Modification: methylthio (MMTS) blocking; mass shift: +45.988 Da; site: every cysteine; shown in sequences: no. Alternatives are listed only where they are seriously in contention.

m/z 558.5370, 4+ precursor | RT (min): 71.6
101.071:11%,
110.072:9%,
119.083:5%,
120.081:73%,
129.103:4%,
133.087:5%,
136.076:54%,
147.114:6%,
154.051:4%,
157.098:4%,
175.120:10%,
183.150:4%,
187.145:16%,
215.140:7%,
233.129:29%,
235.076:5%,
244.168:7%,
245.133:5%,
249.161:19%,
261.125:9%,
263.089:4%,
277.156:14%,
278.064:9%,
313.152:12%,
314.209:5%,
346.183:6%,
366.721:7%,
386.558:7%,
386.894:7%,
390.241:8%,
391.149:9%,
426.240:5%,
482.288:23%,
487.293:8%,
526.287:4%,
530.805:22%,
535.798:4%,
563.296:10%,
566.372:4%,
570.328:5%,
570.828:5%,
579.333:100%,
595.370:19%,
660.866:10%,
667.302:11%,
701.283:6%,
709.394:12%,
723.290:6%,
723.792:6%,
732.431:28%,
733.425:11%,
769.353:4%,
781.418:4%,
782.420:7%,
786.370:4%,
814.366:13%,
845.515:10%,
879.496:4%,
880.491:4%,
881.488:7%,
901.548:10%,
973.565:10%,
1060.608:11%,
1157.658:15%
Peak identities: imm Q 101.07 | imm H 110.07 | imm F 120.08 | imm Y 136.08 | y1+ 175.12 | internal PY-CO 233.13 | a2+ 249.16 | internal PY 261.13 | internal LC 263.09 | b2+ 277.16 | internal CQ 278.06 | internal PSGA 313.15 | y6++ 366.72 | y11+++ 386.56 | y11+++ isotope 386.89 | b3+ 390.24 | internal LCQ 391.15 | internal PSGAL 426.24 | y4+ 482.29 | y9++ 487.29 | y10++ 530.81 | internal PSGALH 563.30 | y11-H2O++ 570.33 | y11-NH3++ 570.83 | y11++ 579.33 | y5+ 595.37 | y12++ 660.87 | b5+ 667.30 | y13++ 709.39 | y6+ 732.43 | a6+ 786.37 | b6+ 814.37 | y7+ 845.52 | y9+ 973.57 | y10+ 1060.61 | y11+ 1157.66
Proposed peptide: YILCQFPYPSGALHIGHLR [99%]
Modifications: only the fixed ones
Molecular formula: C104H155N27O24S2
Theoretical neutral mass: 2230.1180 Da
Backbone bonds with an ion: 13 of 18
Precursor neutral mass: 2230.119 Da
Order taken from the database: Y1-I2, C4-Q5, G11-A12, G16-L18

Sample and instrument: The sample under study is from Saccharomyces cerevisiae. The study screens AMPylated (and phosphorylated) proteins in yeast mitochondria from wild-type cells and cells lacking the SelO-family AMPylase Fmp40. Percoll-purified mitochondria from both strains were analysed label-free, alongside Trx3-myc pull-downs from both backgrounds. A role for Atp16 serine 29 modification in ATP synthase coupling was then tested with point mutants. Digestion was done with trypsin.